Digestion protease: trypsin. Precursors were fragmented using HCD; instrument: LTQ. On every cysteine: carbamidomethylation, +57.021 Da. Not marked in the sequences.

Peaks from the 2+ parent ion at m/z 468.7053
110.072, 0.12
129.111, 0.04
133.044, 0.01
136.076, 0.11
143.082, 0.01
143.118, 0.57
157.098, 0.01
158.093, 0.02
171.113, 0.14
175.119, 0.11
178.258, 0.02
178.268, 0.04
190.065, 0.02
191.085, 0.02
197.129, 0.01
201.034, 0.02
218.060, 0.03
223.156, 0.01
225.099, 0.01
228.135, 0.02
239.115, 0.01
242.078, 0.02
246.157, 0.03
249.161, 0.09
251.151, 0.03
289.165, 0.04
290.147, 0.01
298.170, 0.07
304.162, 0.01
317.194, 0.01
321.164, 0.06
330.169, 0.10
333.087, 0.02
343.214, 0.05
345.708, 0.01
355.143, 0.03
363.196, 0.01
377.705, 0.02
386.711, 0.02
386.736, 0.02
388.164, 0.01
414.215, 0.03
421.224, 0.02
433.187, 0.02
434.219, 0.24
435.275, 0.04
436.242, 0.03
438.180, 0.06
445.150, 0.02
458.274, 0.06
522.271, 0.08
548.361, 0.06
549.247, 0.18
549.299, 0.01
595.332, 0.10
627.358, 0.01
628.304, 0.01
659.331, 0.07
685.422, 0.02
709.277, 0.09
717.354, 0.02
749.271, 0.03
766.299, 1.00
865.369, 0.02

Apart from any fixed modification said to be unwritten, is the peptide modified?
No modifications to list.

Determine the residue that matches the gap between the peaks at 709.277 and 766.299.
Gap 57.022: glycine (G), residue mass 57.021.

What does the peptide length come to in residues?
Its length is 9 residues.

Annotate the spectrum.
[(175.119, "y1+"), (246.157, "y2+"), (434.219, "y4+"), (549.247, "y5+"), (709.277, "y6+"), (355.143, "y6++"), (766.299, "y7+"), (865.369, "y8+"), (433.187, "y8++"), (171.113, "b2+"), (228.135, "b3+"), (388.164, "b4+"), (158.093, "y1-NH3+"), (749.271, "y7-NH3+"), (143.118, "a2+"), (157.098, "internal-VG"), (190.065, "internal-GC-CO"), (218.060, "internal-GC"), (333.087, "internal-GCD"), (133.044, "imm. C(cam)")]

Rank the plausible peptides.
AVGCDGMAR
Probability correct: 99%
Lower-ranked matches: -

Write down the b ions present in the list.
b2, b3 and b4.

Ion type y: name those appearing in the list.
y1, y2, y4, y5, y6, y7 and y8.

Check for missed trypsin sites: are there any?
Zero missed sites.

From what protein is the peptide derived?
D-alanine--D-alanine ligase (ddlA, Q2K7E5), residues 292 to 300.